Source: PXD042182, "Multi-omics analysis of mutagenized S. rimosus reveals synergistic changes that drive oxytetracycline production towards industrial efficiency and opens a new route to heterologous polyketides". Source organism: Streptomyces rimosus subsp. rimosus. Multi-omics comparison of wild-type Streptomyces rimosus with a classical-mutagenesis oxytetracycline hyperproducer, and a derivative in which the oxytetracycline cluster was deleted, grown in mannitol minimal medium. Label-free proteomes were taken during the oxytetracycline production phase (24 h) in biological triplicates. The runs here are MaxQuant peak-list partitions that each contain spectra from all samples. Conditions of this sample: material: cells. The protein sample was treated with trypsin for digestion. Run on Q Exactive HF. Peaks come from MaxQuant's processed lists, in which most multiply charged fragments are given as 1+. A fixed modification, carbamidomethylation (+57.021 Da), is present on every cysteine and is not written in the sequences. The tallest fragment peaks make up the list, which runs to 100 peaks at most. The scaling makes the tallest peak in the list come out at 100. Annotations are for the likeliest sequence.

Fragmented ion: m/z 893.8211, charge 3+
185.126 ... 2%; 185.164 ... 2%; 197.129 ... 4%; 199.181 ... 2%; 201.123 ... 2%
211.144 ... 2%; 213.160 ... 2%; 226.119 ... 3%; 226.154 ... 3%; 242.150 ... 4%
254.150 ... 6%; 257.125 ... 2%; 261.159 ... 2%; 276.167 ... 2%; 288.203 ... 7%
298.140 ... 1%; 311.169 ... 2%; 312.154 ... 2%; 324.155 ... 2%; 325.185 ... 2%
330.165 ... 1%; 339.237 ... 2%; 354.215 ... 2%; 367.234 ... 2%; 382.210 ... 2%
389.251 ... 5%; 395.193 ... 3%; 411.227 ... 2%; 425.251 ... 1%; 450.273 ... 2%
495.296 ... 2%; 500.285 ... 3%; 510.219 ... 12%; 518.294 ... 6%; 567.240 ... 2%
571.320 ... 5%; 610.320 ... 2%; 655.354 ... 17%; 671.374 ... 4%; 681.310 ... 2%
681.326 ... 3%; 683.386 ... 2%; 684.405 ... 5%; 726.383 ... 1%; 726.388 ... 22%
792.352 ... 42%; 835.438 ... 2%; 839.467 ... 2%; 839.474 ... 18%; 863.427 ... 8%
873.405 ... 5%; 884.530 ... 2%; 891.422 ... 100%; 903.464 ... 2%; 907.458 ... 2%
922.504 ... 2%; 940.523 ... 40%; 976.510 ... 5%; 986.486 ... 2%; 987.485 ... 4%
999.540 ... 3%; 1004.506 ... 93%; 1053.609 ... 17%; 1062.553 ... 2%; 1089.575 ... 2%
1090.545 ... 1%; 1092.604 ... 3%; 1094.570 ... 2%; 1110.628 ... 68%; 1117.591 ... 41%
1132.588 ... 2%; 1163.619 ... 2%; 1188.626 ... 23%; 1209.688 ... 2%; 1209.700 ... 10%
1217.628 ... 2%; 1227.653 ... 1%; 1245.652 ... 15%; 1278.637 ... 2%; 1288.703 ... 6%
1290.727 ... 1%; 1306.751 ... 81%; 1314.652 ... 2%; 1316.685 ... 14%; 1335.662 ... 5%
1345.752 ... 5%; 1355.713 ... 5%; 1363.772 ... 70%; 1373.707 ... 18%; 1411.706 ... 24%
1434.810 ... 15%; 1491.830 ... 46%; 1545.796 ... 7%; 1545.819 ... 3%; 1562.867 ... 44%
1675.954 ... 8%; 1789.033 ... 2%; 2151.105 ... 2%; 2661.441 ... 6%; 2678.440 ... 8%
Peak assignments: [(185.164, "internal-VL-CO"), (197.129, "internal-PV"), (213.160, "internal-VL"), (226.119, "internal-PQ"), (242.150, "internal-IAG"), (254.150, "internal-GPV"), (257.125, "internal-AGAG"), (276.167, "y2"), (298.140, "internal-PEA"), (324.155, "b3"), (325.185, "internal-PQV"), (367.234, "internal-PVGL"), (382.210, "internal-GPQV"), (389.251, "y3"), (395.193, "b4"), (500.285, "y4-H2O"), (510.219, "b5"), (518.294, "y4"), (567.240, "b6"), (655.354, "y5"), (726.388, "y6"), (792.352, "b8"), (839.474, "y7"), (863.427, "a9"), (873.405, "b9-H2O"), (891.422, "b9"), (922.504, "y8-H2O"), (940.523, "y8"), (976.510, "a10"), (987.485, "b10-NH3"), (1004.506, "b10"), (1053.609, "y9"), (1110.628, "y10"), (1117.591, "b11"), (1188.626, "b12"), (1209.700, "y11"), (1245.652, "b13"), (1306.751, "y12"), (1316.685, "b14"), (1345.752, "y13-H2O"), (1363.772, "y13"), (1373.707, "b15"), (1434.810, "y14"), (1491.830, "y15"), (1562.867, "y16"), (1675.954, "y17"), (1789.033, "y18")]
Match: PPEADGPQVLIAGAGPVGLTLAHELTR
Estimated probability: 99%
Modifications: none
Bond coverage: 22 of 26
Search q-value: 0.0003
Residues the ladder does not order: P1-E3, P7-Q8, T26-R27